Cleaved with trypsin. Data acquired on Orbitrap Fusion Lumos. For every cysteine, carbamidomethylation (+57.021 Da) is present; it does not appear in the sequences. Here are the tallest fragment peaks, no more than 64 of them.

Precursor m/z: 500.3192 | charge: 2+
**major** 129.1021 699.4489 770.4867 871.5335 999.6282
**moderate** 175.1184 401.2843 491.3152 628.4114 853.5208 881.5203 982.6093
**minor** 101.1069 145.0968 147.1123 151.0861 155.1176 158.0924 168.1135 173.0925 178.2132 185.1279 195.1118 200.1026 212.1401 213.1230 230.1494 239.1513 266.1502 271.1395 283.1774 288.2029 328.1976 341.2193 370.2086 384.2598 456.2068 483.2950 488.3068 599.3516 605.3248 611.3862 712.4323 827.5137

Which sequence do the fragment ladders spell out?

The precursor has m/z 500.3192 and charge 2+, which gives a neutral mass of 998.624 Da.

y ladder from the C-terminus, baseline water + proton = 19.018:
y1 175.1184: +156.1006 = R
y2 288.2029: +113.0845 = L/I
y3 401.2843: +113.0814 = L/I
y5 628.4114: +227.1271 = a mass that would fit A + R, or L/I + N, or Q + V
y6 699.4489: +71.0375 = A
y7 770.4867: +71.0378 = A
y8 871.5335: +101.0468 = T
Step from the last y ion to MH+: 128.10 = K

b series, reading in from the N-terminus, initial value a proton (1.007):
b2 230.1494: +229.1421 = a mass that would fit K + T
b 599.3516: +369.2022 = a stretch that the mass alone does not identify
b 712.4323: +113.0807 = L/I
Subtract the last b ion from the whole peptide (MH+, less water): 269.19 = a mass that would fit L/I + R

The steps fix KTAA[227.1271 Da]LLR, where a mass stands for residues that they leave open. Each L may be isoleucine.

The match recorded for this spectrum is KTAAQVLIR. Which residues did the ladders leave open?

QV accounts for the 227.1271 gap (calc. 227.127).
Whole peptide: calculated 998.624 Da, measured 998.624.

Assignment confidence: confident
Fragment annotation:
  175.12 y1
  288.20 y2
  401.28 y3
  628.41 y5
  699.45 y6
  770.49 y7
  871.53 y8
  230.15 b2
  599.35 b6
  712.43 b7
  158.09 y1-NH3
  384.26 y3-NH3
  611.39 y5-NH3
  853.52 y8-H2O
  212.14 b2-H2O
  213.12 b2-NH3
  283.18 b3-H2O
  101.11 a1
  491.32 precursor-H2O²⁺
  999.63 precursor
  145.10 TA-CO internal
  173.09 TA internal
  200.10 AQ internal
  271.14 AAQ internal
  341.22 QVL internal
  370.21 AAQV internal